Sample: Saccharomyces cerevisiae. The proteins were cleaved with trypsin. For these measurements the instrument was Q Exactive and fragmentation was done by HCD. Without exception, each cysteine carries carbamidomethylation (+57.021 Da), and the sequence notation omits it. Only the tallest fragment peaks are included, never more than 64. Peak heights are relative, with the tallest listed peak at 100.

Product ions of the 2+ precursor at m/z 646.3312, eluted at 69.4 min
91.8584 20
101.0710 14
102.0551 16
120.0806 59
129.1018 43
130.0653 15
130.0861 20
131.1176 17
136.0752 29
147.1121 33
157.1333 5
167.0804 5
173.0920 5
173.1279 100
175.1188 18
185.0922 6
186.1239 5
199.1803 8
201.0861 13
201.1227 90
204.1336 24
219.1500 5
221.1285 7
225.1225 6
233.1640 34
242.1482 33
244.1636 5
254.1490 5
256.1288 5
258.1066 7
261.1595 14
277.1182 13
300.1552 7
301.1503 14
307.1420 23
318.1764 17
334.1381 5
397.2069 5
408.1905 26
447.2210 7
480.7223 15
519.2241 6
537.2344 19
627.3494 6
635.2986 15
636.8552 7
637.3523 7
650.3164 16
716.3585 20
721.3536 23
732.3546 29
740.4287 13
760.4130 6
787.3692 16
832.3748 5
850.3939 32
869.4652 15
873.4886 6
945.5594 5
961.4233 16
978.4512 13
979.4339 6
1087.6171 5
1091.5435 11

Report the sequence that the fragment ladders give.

At charge 2+, a precursor m/z of 646.3312 gives a neutral mass of 1290.648 Da.

y series, read from the C-terminus, beginning at water plus a proton (19.018):
y1 147.1121: +128.0943 = K
y2 307.1420: +160.0299 = C(+57.02)
y3 408.1905: +101.0485 = T
y4 537.2344: +129.0439 = E
y5 650.3164: +113.0820 = L/I
y6 721.3536: +71.0372 = A
y7 850.3939: +129.0403 = E
y8 978.4512: +128.0573 = Q
y9 1091.5435: +113.0923 = L/I
The last y ion falls 200.11 short of MH+, which corresponds to possibly L/I + S, or T + V (order not shown)

That gives [200.11]LQEALETCK; these steps do not settle the rest. L stands for leucine or isoleucine, which have the same mass.

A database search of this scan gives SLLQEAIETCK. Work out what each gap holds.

SL accounts for the 200.11 gap (calc. 200.116).
Calculated mass 1290.649 Da; observed 1290.648 Da.

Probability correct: 99%
Annotation:
immonium Q 101.07
immonium E 102.06
y1-H2O 129.10
y1-NH3 130.09
y1 147.11
internal-EA-CO 173.09
a2 173.13
internal-EA 201.09
b2 201.12
internal-LQ 242.15
internal-QE 258.11
y2 307.14
y3 408.19
y8-H2O^2 480.72
y4-H2O 519.22
y4 537.23
y5 650.32
y6 721.35
y7 850.39
y8-NH3 961.42
y8 978.45
y9 1091.54